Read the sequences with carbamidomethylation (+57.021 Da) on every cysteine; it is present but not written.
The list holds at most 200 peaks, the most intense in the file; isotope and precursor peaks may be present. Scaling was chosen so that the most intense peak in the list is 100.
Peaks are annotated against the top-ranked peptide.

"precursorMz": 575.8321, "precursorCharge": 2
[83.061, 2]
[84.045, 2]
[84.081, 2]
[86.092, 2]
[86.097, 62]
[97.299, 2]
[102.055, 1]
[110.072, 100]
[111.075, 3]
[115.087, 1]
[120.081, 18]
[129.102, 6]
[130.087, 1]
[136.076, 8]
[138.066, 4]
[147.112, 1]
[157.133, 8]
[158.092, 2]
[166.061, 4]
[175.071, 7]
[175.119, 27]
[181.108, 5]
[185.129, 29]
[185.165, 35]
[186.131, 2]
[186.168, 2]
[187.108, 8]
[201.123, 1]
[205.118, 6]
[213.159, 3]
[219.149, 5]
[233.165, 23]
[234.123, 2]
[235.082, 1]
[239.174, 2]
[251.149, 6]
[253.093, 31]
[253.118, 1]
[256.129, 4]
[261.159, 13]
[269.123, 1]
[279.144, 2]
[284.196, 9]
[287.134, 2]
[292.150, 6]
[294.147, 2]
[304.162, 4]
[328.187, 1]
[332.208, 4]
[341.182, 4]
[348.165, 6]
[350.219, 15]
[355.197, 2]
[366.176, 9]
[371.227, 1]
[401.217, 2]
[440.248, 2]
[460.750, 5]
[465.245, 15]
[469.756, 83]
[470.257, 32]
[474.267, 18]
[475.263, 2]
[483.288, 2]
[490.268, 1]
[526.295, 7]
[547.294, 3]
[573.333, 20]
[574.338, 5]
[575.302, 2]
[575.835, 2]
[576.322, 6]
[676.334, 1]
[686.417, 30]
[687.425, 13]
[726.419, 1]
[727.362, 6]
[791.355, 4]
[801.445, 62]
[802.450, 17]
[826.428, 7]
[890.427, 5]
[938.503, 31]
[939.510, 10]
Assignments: H immonium = 110.07, y8²⁺ = 469.76, L/I immonium = 86.10, y7 = 801.45, a2 = 185.17, y8²⁺ isotope = 470.26, internal HD = 253.09, y8 = 938.50, y6 = 686.42, y1 = 175.12, y5 = 573.33, y4 = 474.27, y7 isotope = 802.45, b3 = 350.22, b4 = 465.25, y6 isotope = 687.43, y8 isotope = 939.51, internal IHD = 366.18, y9²⁺ = 526.30, internal IH = 251.15, y8-H2O²⁺ = 460.75, y5 isotope = 574.34, y2 = 304.16, b3-H2O = 332.21, b2 = 213.16, H immonium isotope = 111.08, p²⁺ = 575.84, y1-NH3 = 158.09, y2-NH3 = 287.13, a2 isotope = 186.17, E-H2O immonium = 84.05, internal DLV = 328.19, E immonium = 102.06
Best candidate: VIHDLVGIER, near certain
Mods: none
Error: -0.8 ppm
Matched intensity: 73%
Taxon: Caulobacter vibrioides
Precursor neutral mass: 1149.650 Da

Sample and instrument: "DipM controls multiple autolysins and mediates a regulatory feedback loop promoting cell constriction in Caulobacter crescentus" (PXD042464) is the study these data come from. Source organism: Caulobacter vibrioides. Sample details: strain: NA1000 derivative; material: cells; extract: anti-FLAG co-immunoprecipitation after formaldehyde crosslinking. Proteolysis was carried out with trypsin. Fragmentation was carried out by HCD, with Q Exactive Plus as the instrument.